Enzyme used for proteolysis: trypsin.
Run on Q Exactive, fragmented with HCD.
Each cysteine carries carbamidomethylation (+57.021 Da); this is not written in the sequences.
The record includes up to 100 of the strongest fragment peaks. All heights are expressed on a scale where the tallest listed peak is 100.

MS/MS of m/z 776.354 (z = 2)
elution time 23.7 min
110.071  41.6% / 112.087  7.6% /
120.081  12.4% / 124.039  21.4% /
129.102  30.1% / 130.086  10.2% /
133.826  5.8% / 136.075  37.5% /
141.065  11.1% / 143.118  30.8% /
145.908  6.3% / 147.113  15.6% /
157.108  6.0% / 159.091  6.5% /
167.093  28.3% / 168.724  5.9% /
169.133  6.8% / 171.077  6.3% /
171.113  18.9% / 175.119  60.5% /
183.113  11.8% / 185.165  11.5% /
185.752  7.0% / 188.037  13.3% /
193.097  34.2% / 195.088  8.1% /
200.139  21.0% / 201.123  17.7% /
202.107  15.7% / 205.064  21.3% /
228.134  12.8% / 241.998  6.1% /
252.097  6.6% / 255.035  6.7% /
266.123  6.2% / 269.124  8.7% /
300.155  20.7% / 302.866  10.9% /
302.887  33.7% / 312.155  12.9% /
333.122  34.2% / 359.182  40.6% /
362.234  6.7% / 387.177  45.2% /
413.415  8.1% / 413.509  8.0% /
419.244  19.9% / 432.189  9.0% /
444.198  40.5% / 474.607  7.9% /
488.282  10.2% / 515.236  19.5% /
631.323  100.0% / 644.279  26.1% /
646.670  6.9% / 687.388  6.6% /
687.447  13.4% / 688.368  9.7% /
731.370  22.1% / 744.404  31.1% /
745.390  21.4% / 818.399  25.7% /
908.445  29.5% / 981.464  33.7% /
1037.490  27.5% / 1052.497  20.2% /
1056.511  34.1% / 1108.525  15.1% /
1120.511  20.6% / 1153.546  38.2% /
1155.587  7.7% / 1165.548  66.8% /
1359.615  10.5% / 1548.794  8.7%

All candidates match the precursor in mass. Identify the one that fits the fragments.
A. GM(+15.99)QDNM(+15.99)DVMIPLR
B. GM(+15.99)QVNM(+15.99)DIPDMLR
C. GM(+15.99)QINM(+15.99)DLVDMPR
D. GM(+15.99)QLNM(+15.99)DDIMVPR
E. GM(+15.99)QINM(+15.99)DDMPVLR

B. The b and y ion matches total 3 for A, 8 for B, 3 for C, 3 for D and 3 for E.

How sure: 0.99
Fragment ions:
  112.087 immonium R-NH3
  141.065 b2-CH4SO
  157.108 y1-H2O
  175.119 y1
  205.064 b2
  269.124 b3-CH4SO
  333.122 b3
  419.244 y3
  432.189 b4
  631.323 y5
  744.404 y6
  1056.511 y9-CH4SO
  1120.511 y9
  1155.587 y10-CH4SO
Probably mixed in: GLEVTAYSPLGSSDR, charge 2, m/z 776.39; its peaks: b2 171.113, b3 300.155, y7 731.370, y8 818.399, y9 981.464, y10 1052.497, y11 1153.546